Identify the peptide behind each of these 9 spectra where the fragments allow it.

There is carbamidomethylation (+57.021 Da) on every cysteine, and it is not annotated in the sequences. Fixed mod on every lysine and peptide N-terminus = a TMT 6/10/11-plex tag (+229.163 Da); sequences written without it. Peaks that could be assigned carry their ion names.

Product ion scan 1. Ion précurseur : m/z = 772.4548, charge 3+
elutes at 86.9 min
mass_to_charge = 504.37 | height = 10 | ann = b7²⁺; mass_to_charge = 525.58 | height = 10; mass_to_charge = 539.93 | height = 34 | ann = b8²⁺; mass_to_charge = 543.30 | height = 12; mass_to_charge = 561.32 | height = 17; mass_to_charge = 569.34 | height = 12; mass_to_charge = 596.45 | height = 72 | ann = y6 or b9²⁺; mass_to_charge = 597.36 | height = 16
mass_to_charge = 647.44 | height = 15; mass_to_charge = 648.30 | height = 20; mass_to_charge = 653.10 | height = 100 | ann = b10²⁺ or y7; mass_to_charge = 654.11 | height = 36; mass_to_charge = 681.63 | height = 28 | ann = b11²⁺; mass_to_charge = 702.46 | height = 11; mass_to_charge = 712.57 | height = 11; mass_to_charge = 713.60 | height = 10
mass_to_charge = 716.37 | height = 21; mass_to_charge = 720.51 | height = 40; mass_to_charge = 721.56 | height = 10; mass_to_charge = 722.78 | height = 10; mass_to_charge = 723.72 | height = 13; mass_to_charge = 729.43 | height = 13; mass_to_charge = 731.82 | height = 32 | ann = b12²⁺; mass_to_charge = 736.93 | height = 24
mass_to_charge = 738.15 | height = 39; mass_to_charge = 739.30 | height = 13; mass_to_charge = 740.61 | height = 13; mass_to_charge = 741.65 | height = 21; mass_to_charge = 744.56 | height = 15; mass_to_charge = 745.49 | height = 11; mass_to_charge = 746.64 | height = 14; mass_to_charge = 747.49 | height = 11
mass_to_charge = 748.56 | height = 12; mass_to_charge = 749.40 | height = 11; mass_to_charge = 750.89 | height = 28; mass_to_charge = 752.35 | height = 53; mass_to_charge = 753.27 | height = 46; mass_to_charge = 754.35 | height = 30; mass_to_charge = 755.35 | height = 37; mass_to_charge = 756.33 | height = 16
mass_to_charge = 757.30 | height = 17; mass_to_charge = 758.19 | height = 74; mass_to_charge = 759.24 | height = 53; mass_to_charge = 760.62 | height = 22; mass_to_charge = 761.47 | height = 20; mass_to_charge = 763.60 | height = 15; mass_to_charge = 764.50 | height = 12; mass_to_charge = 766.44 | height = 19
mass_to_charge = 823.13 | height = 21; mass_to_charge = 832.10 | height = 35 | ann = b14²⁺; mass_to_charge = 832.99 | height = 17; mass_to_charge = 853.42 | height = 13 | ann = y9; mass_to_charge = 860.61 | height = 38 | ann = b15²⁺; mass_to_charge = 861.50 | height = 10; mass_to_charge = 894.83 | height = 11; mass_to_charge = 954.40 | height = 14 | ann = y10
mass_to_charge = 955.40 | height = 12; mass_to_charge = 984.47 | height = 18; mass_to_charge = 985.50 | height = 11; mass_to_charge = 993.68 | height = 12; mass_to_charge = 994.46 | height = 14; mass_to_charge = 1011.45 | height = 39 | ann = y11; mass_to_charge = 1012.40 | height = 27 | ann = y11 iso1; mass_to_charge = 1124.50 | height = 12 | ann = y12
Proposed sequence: RPPALGWALLGTSLGPGLGPR
Conf.: 0.99
Close rivals: n/a
Modifications: only the fixed ones
Precursor error: -2.2 ppm
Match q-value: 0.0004
Neutral mass: 2314.343 Da

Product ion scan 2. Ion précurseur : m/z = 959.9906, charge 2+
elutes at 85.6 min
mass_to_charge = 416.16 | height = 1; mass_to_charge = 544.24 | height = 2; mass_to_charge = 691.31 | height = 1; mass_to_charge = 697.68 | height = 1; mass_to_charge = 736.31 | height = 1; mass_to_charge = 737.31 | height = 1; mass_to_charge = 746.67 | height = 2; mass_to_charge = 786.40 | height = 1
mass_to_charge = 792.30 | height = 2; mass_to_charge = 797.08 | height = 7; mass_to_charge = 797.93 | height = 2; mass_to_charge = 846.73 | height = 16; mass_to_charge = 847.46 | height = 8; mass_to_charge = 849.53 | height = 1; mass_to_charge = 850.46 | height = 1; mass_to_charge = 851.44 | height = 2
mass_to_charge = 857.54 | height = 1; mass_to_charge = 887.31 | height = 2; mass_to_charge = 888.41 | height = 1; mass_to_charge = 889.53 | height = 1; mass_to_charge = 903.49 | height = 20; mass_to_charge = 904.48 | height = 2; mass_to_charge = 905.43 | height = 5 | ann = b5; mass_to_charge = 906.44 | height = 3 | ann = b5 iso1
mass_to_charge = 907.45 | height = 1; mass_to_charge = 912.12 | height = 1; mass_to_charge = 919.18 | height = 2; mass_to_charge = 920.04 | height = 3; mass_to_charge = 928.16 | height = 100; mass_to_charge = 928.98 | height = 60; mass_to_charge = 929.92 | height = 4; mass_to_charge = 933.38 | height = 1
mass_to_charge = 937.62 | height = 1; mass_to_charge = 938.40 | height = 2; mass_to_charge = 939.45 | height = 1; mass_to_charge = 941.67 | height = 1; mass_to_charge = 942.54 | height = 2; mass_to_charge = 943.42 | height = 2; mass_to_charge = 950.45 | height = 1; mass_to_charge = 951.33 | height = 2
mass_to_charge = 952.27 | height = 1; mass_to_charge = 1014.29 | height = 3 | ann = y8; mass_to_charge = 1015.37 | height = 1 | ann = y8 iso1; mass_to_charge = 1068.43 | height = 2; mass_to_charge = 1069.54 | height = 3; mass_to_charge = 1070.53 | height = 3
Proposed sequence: WQFTLPMM(ox)STLYR
Conf.: 0.75
Close rivals: WQFTLPM(ox)MSTLYR, 0.10
The fragments leave the site open.
Neutral mass: 1917.967 Da

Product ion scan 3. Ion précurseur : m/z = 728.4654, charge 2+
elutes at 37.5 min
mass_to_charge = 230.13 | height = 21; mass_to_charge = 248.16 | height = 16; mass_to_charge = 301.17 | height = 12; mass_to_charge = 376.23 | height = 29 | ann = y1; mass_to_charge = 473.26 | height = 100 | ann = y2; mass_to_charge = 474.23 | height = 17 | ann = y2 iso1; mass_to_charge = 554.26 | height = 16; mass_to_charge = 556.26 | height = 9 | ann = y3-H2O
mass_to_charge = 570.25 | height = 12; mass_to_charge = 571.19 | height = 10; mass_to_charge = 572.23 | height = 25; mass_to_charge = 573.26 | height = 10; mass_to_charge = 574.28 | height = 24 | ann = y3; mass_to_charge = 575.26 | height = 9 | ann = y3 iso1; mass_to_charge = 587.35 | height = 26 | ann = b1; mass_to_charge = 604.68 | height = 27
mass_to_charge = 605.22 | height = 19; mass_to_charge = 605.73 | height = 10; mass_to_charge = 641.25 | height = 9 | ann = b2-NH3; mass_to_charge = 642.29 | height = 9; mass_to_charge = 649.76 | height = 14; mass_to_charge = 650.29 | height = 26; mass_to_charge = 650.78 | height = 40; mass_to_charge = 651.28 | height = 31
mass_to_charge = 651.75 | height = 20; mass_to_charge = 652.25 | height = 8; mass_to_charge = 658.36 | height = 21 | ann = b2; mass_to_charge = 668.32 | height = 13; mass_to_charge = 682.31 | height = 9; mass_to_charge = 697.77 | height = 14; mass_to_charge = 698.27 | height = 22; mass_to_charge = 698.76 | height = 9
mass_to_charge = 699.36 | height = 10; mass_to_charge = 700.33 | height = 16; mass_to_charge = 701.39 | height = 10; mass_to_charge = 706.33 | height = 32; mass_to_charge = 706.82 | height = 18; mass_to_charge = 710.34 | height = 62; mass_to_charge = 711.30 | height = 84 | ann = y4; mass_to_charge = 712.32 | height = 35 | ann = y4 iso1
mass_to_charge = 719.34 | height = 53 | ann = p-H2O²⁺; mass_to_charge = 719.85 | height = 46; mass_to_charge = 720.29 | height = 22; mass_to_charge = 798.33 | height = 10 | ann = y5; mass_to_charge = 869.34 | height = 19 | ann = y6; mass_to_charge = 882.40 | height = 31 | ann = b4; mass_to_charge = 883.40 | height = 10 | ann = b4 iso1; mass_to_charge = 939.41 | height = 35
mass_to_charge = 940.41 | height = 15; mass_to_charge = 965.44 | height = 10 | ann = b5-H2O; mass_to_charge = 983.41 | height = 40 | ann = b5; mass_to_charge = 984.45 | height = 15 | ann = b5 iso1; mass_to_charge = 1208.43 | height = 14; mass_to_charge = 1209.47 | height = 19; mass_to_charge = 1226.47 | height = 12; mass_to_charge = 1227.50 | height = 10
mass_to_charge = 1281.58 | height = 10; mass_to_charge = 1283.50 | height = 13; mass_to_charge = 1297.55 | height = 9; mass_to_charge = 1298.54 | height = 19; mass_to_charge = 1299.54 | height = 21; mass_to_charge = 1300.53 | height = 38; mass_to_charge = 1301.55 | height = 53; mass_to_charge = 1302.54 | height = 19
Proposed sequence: KASHTPK
Conf.: 0.99
Close rivals: n/a
Modifications: only the fixed ones
Precursor error: -1.1 ppm
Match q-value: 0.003
Neutral mass: 1454.916 Da

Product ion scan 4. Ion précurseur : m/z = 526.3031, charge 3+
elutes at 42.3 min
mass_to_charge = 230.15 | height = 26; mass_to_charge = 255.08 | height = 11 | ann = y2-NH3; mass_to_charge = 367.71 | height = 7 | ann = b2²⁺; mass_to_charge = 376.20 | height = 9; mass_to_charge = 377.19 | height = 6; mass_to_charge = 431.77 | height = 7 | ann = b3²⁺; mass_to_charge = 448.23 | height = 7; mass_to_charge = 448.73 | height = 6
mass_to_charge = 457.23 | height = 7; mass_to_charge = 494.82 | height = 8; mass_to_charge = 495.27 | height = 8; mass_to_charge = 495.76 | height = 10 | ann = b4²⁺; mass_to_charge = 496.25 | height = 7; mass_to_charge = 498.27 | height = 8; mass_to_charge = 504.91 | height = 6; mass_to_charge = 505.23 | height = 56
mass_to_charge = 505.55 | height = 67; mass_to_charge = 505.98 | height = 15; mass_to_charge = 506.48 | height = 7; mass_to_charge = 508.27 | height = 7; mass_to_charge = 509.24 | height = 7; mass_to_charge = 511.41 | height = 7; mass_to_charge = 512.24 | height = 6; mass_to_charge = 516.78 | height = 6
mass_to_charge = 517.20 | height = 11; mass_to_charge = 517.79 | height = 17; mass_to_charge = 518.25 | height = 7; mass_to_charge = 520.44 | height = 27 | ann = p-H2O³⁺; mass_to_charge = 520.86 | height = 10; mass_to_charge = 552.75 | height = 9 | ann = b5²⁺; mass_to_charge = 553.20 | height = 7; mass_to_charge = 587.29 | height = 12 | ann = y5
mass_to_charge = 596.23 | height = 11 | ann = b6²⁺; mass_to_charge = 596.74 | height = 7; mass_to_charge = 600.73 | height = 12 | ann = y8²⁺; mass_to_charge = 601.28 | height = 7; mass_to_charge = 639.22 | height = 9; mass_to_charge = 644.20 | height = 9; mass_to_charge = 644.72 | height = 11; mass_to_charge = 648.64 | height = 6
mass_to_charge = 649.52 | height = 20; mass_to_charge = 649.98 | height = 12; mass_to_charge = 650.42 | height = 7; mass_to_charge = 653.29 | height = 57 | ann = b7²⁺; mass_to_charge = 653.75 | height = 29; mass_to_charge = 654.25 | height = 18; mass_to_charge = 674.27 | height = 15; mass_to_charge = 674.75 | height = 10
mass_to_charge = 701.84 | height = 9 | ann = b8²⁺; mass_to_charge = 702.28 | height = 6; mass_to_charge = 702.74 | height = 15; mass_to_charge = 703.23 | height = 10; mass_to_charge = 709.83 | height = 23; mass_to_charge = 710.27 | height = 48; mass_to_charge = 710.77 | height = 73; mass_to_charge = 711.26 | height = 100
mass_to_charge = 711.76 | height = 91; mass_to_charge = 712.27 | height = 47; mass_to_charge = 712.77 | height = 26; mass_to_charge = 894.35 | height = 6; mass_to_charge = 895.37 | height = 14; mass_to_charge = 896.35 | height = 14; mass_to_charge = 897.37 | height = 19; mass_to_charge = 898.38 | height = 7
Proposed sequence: FKQQNSNPR
Conf.: 0.90
Close rivals: n/a
Modifications: only the fixed ones
Precursor error: -0.8 ppm
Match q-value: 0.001
Neutral mass: 1575.887 Da

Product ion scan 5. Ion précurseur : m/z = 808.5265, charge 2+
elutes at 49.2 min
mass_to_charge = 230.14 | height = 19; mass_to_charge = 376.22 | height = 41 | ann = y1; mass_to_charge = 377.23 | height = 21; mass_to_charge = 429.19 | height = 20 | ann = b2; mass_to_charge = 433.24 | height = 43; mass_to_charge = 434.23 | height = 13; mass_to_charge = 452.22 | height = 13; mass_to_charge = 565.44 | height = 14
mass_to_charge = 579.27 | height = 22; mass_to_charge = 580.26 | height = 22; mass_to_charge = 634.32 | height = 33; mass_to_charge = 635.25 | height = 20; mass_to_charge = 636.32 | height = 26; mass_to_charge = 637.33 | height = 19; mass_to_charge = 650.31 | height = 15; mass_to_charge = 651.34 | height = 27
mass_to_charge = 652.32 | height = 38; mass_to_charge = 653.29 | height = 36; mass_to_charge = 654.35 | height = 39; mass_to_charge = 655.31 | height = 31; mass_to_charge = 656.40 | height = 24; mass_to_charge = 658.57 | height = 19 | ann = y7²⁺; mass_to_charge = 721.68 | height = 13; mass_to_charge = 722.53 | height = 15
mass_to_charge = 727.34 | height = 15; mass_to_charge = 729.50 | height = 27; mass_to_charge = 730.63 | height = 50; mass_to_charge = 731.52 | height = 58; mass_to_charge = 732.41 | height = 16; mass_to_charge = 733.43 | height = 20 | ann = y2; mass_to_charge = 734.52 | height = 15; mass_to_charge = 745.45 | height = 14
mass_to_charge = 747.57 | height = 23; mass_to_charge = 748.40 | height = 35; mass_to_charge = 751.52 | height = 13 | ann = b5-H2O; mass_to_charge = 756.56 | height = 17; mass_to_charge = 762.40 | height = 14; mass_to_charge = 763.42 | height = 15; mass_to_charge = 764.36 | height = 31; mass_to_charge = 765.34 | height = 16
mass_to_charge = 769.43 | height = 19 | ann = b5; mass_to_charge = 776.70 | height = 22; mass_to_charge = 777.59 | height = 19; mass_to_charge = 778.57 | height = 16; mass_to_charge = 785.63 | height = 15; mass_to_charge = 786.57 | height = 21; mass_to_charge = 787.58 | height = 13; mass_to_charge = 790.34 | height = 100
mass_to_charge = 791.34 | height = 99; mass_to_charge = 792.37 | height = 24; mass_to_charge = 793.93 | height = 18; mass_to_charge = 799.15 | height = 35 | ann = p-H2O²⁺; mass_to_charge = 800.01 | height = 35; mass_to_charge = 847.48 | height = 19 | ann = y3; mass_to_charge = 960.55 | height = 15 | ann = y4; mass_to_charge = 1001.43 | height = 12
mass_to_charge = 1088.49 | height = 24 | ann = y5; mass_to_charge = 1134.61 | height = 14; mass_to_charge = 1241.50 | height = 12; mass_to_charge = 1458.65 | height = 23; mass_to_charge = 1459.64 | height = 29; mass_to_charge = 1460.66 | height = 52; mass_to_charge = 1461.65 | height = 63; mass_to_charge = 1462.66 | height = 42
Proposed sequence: AQVQLNKK
Conf.: 0.90
Close rivals: n/a
Modifications: only the fixed ones
Precursor error: -0.3 ppm
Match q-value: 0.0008
Neutral mass: 1615.038 Da

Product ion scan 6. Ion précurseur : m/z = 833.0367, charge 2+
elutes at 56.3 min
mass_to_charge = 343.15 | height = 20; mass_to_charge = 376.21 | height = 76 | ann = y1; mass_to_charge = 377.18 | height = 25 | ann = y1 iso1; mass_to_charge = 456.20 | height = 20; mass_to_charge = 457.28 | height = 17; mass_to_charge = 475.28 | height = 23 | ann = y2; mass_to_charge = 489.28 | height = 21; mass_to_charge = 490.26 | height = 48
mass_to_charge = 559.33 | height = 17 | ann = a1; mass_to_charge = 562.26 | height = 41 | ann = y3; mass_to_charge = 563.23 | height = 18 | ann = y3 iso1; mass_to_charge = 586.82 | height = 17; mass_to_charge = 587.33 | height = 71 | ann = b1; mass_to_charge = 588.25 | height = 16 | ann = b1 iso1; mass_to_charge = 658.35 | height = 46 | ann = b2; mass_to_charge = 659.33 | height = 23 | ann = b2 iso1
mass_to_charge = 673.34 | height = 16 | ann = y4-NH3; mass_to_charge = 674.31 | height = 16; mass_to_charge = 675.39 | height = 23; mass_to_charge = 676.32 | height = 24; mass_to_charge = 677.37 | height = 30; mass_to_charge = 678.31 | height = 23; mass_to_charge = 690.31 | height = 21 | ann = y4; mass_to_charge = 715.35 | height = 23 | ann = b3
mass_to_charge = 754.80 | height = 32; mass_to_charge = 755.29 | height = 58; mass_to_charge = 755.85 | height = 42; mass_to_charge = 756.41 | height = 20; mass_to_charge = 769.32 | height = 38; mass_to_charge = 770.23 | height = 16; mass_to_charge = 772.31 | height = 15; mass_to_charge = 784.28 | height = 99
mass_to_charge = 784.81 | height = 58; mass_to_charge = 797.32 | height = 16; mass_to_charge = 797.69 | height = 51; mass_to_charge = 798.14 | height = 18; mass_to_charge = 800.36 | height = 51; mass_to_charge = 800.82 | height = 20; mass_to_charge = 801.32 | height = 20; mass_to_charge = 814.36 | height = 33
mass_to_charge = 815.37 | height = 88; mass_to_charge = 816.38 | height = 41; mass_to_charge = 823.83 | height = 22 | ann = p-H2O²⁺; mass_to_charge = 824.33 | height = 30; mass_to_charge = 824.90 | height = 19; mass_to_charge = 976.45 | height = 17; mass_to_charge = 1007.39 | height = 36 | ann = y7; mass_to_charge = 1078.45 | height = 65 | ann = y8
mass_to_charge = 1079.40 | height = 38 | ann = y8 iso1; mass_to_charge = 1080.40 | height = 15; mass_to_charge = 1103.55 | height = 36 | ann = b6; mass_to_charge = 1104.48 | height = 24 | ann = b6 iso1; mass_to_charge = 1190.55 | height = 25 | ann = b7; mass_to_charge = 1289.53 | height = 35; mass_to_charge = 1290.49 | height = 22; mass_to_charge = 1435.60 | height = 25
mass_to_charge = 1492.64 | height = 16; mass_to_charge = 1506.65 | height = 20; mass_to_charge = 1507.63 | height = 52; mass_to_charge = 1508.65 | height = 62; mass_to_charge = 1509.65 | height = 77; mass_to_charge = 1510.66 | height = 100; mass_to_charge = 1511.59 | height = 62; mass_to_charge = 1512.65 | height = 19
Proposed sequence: KAGIFQSVK
Conf.: 0.99
Close rivals: n/a
Modifications: only the fixed ones
Precursor error: -0.3 ppm
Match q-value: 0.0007
Neutral mass: 1664.059 Da

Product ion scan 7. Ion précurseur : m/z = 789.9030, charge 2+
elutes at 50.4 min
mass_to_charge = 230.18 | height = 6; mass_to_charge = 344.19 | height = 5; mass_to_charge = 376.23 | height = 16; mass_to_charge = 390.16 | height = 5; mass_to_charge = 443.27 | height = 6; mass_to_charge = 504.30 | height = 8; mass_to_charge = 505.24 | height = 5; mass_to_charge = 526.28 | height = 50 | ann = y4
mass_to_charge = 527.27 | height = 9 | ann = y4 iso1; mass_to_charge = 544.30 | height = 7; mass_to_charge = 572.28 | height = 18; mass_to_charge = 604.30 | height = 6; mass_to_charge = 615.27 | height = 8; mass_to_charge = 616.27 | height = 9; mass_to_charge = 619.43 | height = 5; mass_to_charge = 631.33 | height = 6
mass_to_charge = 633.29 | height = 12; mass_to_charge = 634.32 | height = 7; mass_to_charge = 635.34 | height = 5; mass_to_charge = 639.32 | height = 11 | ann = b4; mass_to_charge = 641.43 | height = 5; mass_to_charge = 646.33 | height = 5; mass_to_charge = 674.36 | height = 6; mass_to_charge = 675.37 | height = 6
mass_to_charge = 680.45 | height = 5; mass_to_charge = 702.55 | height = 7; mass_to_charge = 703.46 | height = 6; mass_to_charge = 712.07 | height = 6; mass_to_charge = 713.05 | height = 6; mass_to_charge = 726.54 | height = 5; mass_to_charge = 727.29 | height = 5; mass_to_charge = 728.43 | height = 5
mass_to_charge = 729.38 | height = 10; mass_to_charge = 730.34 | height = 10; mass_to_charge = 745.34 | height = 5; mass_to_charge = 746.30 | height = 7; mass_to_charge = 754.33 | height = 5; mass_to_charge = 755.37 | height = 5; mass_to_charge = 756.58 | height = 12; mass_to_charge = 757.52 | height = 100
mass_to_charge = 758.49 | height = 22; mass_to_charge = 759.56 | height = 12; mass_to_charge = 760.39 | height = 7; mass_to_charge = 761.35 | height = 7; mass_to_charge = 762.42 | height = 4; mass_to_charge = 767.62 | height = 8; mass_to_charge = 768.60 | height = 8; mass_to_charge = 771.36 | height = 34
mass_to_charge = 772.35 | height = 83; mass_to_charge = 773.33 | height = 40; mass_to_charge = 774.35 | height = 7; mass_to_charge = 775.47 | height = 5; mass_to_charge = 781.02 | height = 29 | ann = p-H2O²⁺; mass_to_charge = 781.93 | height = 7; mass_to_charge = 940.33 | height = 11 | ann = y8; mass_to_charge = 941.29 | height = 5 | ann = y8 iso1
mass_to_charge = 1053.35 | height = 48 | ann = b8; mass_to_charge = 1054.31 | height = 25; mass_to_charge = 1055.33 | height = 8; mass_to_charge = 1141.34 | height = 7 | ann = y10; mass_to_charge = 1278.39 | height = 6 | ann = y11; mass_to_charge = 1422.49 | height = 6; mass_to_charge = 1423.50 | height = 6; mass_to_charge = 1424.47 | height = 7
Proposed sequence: AHSNPMADHTLR
Conf.: 0.99
Close rivals: n/a
Modifications: only the fixed ones
Precursor error: -1.3 ppm
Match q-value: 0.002
Neutral mass: 1577.791 Da

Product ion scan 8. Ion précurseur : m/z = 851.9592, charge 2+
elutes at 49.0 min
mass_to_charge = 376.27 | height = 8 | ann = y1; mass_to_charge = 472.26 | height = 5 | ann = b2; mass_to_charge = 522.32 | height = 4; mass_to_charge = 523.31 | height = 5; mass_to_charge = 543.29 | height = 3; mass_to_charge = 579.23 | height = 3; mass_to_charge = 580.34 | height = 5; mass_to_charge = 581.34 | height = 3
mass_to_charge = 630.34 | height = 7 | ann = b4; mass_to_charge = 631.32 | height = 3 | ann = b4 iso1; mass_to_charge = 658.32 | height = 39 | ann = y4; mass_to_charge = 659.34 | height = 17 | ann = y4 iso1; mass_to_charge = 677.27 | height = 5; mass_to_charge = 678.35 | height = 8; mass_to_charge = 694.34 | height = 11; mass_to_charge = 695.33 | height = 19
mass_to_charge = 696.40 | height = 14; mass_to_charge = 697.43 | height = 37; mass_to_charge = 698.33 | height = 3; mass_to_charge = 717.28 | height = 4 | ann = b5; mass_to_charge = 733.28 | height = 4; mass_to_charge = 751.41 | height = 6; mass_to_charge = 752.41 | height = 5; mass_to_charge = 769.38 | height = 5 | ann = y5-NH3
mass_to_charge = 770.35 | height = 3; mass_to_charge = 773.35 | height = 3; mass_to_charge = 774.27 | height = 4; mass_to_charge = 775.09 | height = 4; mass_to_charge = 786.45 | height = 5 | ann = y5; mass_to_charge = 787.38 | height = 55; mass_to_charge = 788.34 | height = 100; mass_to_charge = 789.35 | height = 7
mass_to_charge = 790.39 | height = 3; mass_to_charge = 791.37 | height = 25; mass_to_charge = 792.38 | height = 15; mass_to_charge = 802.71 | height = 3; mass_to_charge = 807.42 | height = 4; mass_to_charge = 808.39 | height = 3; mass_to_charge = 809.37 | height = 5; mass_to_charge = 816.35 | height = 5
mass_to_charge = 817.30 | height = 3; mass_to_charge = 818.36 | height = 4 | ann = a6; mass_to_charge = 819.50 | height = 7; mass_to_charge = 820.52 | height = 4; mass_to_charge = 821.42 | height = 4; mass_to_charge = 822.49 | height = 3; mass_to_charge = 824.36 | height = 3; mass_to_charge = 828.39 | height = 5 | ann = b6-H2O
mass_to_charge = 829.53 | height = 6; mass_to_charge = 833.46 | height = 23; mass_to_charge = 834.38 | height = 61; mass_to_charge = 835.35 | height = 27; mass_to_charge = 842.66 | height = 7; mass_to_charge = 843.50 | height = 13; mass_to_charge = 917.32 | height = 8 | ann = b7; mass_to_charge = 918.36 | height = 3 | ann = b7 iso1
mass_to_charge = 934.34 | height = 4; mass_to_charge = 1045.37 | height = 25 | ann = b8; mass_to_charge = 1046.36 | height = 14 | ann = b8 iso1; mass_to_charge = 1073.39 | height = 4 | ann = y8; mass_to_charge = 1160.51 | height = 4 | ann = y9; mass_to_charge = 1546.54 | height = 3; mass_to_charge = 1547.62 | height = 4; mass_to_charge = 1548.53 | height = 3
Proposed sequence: NQASSEAQPGQK
Conf.: 0.99
Close rivals: n/a
Modifications: only the fixed ones
Precursor error: -0.8 ppm
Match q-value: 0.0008
Neutral mass: 1701.904 Da

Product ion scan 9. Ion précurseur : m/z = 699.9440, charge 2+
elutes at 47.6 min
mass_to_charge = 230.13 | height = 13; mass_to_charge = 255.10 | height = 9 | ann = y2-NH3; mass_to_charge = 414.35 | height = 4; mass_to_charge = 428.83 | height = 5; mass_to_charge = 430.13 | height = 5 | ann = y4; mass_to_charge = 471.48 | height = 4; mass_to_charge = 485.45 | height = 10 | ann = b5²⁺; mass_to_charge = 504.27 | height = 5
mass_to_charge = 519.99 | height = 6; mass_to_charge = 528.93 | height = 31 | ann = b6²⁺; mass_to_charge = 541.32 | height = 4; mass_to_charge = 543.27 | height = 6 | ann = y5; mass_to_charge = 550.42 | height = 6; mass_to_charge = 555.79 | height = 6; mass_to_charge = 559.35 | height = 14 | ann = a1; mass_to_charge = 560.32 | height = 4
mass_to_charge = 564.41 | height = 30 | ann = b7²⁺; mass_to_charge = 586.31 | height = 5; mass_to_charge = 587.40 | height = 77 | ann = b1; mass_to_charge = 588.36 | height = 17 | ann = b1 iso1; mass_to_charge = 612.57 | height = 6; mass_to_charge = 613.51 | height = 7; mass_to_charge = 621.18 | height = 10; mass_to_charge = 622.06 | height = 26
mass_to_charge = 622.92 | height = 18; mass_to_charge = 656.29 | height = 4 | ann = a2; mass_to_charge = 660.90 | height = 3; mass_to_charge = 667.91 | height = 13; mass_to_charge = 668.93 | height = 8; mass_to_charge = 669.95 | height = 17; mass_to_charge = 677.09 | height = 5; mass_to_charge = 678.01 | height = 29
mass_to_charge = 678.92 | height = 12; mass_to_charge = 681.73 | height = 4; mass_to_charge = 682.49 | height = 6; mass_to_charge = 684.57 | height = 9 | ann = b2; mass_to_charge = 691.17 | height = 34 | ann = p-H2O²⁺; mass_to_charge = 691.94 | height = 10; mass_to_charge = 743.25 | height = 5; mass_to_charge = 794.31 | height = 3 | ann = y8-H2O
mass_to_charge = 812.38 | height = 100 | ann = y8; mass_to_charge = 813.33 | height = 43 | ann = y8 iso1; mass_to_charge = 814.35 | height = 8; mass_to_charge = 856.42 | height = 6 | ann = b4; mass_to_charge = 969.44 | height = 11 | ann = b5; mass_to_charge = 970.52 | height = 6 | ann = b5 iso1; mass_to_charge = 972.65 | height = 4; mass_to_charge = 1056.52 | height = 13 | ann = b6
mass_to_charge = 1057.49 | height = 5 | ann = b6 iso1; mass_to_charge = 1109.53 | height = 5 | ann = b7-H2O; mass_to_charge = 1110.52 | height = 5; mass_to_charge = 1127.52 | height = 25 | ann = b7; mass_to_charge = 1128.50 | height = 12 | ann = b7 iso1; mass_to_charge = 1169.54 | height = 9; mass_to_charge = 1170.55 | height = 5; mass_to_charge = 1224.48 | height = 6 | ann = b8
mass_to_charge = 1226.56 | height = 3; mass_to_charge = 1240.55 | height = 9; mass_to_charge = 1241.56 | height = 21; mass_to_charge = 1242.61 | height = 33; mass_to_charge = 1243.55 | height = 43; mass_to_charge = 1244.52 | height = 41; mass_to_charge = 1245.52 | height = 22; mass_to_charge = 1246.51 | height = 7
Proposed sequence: KPTALSAPR
Conf.: 0.99
Close rivals: n/a
Modifications: only the fixed ones
Precursor error: -1.8 ppm
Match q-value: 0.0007
Neutral mass: 1397.873 Da

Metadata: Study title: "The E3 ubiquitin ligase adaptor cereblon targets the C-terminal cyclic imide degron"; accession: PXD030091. Species in the dataset: Homo sapiens and Bos taurus. The study maps C-terminal cyclic imide post-translational modifications in proteins and tests whether the E3 ligase adaptor cereblon recognises them as degrons. Proteomes of tissues (red blood cells, bovine lens) and human cell lines were profiled by TMT-labelled quantitative proteomics to see how cereblon regulates these modifications globally. Sample conditions: strain: MM.1S; material: cells. The proteins underwent trypsin digestion. Precursors were fragmented using CID; instrument: Orbitrap Fusion Lumos. MS2 resolution: low (0.5 m/z tolerance).